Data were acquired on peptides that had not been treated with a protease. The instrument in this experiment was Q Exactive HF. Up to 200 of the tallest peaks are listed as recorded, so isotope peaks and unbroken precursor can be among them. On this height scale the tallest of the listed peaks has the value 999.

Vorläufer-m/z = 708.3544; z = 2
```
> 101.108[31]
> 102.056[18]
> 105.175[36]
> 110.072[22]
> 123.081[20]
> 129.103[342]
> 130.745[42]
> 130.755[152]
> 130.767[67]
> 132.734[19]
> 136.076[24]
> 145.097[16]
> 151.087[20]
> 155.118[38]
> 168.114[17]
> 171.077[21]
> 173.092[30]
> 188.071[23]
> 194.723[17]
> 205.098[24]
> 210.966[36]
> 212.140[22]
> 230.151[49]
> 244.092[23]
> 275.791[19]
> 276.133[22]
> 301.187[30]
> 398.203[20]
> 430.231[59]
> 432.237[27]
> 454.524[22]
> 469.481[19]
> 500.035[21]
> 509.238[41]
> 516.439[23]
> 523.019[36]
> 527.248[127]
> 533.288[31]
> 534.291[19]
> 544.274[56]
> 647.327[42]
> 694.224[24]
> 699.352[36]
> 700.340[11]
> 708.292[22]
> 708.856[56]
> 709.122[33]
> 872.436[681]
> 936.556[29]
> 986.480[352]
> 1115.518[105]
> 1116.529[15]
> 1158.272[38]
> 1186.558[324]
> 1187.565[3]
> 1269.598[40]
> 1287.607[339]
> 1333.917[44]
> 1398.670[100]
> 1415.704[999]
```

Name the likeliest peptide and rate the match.
1. KTAENPQNTRAW 99%

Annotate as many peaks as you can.
101.108 a(1); 102.056 immonium E; 145.097 internal-TA-CO; 173.092 internal-TA; 205.098 y(1); 212.140 b(2)-H2O; 230.151 b(2); 244.092 internal-EN; 276.133 y(2); 301.187 b(3); 430.231 b(4); 432.237 y(3); 527.248 b(5)-NH3; 533.288 y(4); 534.291 y(4) iso1; 544.274 b(5); 647.327 y(5); 699.352 parent-H2O++; 872.436 y(7); 986.480 y(8); 1115.518 y(9); 1116.529 y(9) iso1; 1186.558 y(10); 1187.565 y(10) iso1; 1269.598 y(11)-H2O; 1287.607 y(11); 1415.704 parent